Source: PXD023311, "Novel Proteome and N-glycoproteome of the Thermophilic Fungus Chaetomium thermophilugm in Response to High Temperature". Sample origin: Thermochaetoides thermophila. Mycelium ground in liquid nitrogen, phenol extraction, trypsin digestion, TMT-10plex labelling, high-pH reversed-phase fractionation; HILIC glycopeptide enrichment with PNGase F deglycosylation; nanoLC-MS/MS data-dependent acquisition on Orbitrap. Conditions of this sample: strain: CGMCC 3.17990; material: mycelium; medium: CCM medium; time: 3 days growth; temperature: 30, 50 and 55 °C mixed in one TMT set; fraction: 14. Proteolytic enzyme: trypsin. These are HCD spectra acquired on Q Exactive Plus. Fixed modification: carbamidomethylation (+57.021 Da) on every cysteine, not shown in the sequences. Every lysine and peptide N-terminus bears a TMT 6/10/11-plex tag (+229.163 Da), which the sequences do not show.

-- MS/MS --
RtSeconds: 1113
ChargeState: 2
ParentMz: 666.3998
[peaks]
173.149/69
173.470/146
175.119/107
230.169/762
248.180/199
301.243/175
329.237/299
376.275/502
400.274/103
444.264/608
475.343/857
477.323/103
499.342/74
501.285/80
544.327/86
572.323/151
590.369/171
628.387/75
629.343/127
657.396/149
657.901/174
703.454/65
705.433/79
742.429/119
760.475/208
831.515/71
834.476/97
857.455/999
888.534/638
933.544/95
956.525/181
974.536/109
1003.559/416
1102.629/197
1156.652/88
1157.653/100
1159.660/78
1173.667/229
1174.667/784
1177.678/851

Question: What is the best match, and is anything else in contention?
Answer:
- VDGAGLDVK | 99%

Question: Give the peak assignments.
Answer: 230.169 is cleaved tag | 301.243 is a1 | 329.237 is b1 | 376.275 is y1 | 444.264 is b2 | 475.343 is y2 | 501.285 is b3 | 544.327 is a4 | 572.323 is b4 | 590.369 is y3 | 629.343 is b5 | 657.396 is p-H2O++ | 657.901 is p-H2O++ M+1 | 703.454 is y4 | 742.429 is b6 | 760.475 is y5 | 831.515 is y6 | 857.455 is b7 | 888.534 is y7 | 956.525 is b8 | 1003.559 is y8

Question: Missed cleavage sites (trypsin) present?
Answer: It has none.